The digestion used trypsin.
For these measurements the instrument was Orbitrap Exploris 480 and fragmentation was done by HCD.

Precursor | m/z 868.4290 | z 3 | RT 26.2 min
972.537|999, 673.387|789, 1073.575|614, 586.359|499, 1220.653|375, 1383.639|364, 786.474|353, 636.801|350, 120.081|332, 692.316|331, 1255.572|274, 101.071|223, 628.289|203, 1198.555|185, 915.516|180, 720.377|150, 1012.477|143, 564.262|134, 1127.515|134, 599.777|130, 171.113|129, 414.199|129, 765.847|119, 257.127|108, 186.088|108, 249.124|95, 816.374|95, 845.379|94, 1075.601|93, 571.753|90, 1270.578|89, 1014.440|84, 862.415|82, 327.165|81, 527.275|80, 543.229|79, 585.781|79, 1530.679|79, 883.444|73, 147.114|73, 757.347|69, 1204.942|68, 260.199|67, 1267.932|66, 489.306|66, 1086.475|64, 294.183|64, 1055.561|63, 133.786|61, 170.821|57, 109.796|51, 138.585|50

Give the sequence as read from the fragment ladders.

Taking the precursor at m/z 868.4290 with its charge of 3+, we get a neutral mass of 2602.265 Da.

y ladder (C-terminus first), start = water + proton (19.018):
y1 147.114: +128.096 = K
y2 260.199: +113.085 = L/I
y4 489.306: +229.107 = a gap (could be Q + T, in either order)
y5 586.359: +97.053 = P
y6 673.387: +87.028 = S
y7 786.474: +113.087 = L/I
y8 915.516: +129.042 = E
y9 972.537: +57.021 = G
y10 1073.575: +101.038 = T
y11 1220.653: +147.078 = F
How far from the last y ion to MH+? 1382.62 = a gap that this step does not resolve

b series (read from the N-terminus; start 1.007, a proton):
b2 171.113: +170.106 = a gap (could be A + V, or G + L/I, in either order)
b? 720.377: +549.264 = a gap that this step does not resolve
b? 883.444: +163.067 = Y
b? 1012.477: +129.033 = E
b? 1127.515: +115.038 = D
b? 1198.555: +71.040 = A
b? 1255.572: +57.017 = G
b? 1383.639: +128.067 = Q

So far the sequence reads <gap 170.106><gap 549.264>YEDAGQFTGELSP<gap 229.107>LK, with masses in place of the unread parts. Each L may be isoleucine.

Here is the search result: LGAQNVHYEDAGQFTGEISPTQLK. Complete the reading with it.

170.106 Da is LG, whose residues add up to 170.106.
549.264 Da is AQNVH, whose residues add up to 549.266.
229.107 Da is TQ, whose residues add up to 229.106.
The peptide's calculated mass is 2602.266 Da.

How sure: 0.99
Annotated peaks:
ion	m/z
y1	147.114
y2	260.199
y4	489.306
y5	586.359
y6	673.387
y7	786.474
y8	915.516
y9	972.537
y10	1073.575
y11	1220.653
b2	171.113
b7	720.377
b8	883.444
b9	1012.477
b10	1127.515
b10^2	564.262
b11	1198.555
b11^2	599.777
b12	1255.572
b12^2	628.289
b13	1383.639
b13^2	692.316
b14	1530.679
b14^2	765.847
b15^2	816.374
y10-H2O	1055.561
b14-NH3^2	757.347
parent-H2O^3	862.415
internal GQ	186.088
internal FT	249.124
internal GAQ	257.127
internal PTQ	327.165
internal SPTQ	414.199
imm(Q)	101.071
imm(F)	120.081